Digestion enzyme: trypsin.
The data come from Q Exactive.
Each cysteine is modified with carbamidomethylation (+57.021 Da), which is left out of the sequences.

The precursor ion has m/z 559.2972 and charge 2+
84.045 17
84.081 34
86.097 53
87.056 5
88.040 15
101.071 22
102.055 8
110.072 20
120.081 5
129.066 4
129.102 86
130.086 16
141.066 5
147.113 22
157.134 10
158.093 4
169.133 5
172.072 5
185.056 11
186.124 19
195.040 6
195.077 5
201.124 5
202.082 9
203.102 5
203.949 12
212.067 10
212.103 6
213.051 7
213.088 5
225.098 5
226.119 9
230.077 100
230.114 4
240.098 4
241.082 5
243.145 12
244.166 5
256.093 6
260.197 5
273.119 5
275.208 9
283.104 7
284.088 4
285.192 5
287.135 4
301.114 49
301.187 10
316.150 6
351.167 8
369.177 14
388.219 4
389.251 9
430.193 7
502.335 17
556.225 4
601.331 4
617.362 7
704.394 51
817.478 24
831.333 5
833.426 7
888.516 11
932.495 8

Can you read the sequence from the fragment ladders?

The neutral mass is 1116.580 Da for the 2+ precursor at m/z 559.2972.

y ladder from the C-terminus, baseline water + proton = 19.018:
y1 147.113: +128.095 = K
y2 275.208: +128.095 = K
y3 389.251: +114.043 = N
y4 502.335: +113.084 = L/I
y5 617.362: +115.027 = D
y6 704.394: +87.032 = S
y7 817.478: +113.084 = L/I
y8 888.516: +71.038 = A
The whole peptide (MH+) lies 229.07 above the last y ion, matching tentatively D + N, order unknown

b series, read from the N-terminus, beginning at a proton (1.007):
b2 230.077: +229.070 = tentatively D + N, order unknown
b3 301.114: +71.037 = A

The steps fix <229.070>ALSDLNKK, where a mass stands for residues that they leave open. Leu and Ile weigh the same, so both are written L.

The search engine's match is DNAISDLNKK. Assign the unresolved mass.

Gap 229.070 -> DN (229.070)
The whole peptide comes to 1116.578 Da, against 1116.580 measured.

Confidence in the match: 99%
Ion assignments:
b2	230.077
y1-18	129.102
L/I immonium	86.097
y6	704.394
b3	301.114
K-17 immonium	84.081
y7	817.478
y1	147.113
y4	502.335
y1-17	130.086
a1	88.040
int(NK)	243.145
y8	888.516
b2-18	212.067
y2	275.208
a2	202.082
y3	389.251
b3-18	283.104
y5	617.362
b2-17	213.051
int(SDLN)	430.193
int(ISD)	316.150
int(IS)	201.124
a3	273.119
N immonium	87.056
b3-17	284.088